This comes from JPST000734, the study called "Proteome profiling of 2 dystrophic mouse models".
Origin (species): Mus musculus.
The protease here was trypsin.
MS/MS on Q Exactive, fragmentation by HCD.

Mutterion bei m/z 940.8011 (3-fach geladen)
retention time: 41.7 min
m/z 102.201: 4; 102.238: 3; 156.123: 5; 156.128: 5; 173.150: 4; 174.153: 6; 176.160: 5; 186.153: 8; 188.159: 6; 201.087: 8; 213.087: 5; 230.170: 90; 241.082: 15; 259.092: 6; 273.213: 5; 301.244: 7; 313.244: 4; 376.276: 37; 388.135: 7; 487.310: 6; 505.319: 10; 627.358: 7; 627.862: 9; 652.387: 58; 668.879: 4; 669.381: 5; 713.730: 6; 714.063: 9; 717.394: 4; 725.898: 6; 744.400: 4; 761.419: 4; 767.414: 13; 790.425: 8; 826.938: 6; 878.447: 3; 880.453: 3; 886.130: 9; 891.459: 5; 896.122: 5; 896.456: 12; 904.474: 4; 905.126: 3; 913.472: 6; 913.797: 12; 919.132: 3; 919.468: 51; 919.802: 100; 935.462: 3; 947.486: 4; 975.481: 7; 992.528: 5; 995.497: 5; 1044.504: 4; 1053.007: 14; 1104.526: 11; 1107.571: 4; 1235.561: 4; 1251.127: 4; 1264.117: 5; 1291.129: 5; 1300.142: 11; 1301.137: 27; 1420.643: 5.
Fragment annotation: 230.170: cleaved tag; 376.276: y1+; 487.310: y2-H2O+; 505.319: y2+; 627.358: y6++; 627.862: y6++ iso1; 652.387: y3+; 767.414: y4+; 878.447: y5-H2O+; 896.456: y5+; 919.468: precursor-CH4SO+++; 919.802: precursor-CH4SO+++ iso1; 947.486: a6+; 975.481: b6+; 1104.526: b7+; 1235.561: b8+; 1420.643: b10+
Proposed peptide: [TMT6plex]-SAETEK[Succinyl]EMANM[Oxidation]K[TMT6plex]EDFEK[TMT6plex] (80%); alternatively [TMT6plex]-SAETEK[Succinyl]EM[Oxidation]ANMK[TMT6plex]EDFEK[TMT6plex] (5%)
Source protein: Myosin-4 (Myh4, Q5SX39)
Protein positions: 846-862
Protein's organism: Mus musculus